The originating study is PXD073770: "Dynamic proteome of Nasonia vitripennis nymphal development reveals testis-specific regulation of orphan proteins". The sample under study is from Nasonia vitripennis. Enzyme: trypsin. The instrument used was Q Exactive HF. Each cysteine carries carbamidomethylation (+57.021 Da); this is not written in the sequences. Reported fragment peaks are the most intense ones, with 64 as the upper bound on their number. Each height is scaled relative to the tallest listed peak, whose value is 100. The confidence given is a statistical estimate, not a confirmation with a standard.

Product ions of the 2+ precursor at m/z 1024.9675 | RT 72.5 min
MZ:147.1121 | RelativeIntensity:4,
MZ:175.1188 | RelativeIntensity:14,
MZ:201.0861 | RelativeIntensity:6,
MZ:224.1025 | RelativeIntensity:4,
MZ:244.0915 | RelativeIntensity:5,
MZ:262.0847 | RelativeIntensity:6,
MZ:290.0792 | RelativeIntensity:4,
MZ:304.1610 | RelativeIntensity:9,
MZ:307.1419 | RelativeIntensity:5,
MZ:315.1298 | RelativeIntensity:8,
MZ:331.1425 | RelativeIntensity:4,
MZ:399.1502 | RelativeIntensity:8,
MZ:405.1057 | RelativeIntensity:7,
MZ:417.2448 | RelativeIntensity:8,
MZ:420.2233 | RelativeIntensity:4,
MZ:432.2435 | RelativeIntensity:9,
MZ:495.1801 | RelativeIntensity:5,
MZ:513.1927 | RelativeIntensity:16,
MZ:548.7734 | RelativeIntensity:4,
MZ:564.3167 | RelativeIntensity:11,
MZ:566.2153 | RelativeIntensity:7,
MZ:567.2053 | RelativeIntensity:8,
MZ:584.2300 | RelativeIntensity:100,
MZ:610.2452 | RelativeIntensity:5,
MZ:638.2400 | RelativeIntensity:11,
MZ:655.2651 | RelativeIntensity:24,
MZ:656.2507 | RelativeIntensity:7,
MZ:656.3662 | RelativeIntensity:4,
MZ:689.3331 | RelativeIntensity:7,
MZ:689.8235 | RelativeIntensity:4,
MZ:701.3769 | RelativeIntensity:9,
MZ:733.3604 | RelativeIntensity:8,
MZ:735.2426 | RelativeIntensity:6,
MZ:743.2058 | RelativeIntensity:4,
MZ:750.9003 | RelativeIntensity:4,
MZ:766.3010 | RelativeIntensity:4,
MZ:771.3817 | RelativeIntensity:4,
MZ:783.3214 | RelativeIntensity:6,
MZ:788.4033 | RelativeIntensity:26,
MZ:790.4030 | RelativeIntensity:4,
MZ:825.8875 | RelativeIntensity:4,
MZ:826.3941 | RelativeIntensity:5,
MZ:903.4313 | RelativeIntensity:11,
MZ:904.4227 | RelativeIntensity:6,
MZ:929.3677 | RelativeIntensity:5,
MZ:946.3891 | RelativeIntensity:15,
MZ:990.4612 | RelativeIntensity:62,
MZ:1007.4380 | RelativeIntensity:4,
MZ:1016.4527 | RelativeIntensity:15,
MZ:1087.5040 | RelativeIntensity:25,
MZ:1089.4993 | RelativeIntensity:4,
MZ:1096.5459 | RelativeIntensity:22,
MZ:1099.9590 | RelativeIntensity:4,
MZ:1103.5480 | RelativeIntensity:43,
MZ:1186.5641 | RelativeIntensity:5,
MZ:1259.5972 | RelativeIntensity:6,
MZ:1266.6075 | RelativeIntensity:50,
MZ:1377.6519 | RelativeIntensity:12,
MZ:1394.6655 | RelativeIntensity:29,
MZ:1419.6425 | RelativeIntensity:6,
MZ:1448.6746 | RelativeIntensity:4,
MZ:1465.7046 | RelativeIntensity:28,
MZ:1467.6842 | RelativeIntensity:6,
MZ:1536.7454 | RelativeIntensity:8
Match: (-17.03)-QSAENAAQYISDSHFIER
Match confidence: secure, 99%
Mods: cyclisation to pyroglutamate on the N-terminus
Molecular formula: C88H129N25O32
Monoisotopic mass: 2047.9235 Da
Precursor error: -1.5 ppm
Intensity explained: 75%
Cleavages seen: 14 of 17
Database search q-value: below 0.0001
Protein: E1 ubiquitin-activating enzyme (A0A7M7T829)
Species: Nasonia vitripennis
Measured neutral mass: 2047.920 Da
Order taken from the database: Q1-E4
Marked peaks: y1 at 175.12, internal AE at 201.09, internal EN at 244.09, y2 at 304.16, internal AEN at 315.13, b4 at 399.15, y3 at 417.24, b5-H2O at 495.18, b5 at 513.19, y4 at 564.32, b6-H2O at 566.22, b6-NH3 at 567.21, b6 at 584.23, b7-NH3 at 638.24, b7 at 655.27, y5 at 701.38, y12++ at 733.36, b8-NH3 at 766.30, y6-NH3 at 771.38, b8 at 783.32, y6 at 788.40, y7 at 903.43, b9-NH3 at 929.37, b9 at 946.39, y8 at 990.46, precursor-NH3++ at 1016.45, y9 at 1103.55, y10 at 1266.61, y11-NH3 at 1377.65, y11 at 1394.67, y12-NH3 at 1448.67, y12 at 1465.70, y13 at 1536.75